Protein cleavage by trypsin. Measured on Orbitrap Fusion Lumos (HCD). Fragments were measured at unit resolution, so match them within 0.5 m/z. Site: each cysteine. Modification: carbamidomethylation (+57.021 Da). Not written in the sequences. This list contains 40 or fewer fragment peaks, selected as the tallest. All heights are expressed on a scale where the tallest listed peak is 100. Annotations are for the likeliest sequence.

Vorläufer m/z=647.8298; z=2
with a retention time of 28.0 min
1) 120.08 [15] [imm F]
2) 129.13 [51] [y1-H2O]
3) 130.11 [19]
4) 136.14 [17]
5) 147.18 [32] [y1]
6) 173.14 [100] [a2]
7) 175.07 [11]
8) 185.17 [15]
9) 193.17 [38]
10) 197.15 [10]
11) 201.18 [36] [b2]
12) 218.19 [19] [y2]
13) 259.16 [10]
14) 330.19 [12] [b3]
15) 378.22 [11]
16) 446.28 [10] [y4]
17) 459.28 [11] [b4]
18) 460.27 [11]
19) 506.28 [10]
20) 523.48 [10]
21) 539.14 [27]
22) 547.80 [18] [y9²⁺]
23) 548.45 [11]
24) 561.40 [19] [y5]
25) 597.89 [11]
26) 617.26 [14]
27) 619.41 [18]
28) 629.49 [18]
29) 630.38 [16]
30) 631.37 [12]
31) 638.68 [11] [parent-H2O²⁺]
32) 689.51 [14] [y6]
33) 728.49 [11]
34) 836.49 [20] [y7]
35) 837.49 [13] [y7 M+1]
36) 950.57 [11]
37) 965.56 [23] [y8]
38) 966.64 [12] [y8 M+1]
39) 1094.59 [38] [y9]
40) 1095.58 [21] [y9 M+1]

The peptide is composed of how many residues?
The peptide is 11 residues long.

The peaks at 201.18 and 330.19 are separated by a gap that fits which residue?
Gap: 129.01 | Match: glutamate (E) | Residue mass: 129.04

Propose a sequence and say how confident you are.
SIEEFKDEVAK
Probability correct: 99%
Not ruled out: n/a

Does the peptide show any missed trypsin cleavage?
Count: 1. Location: after K6.

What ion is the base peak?
The ion observed at m/z 173.14 is a2. It represents the first 2 residues (SI), charge 1+, minus CO.

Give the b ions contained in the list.
b2, b3 and b4.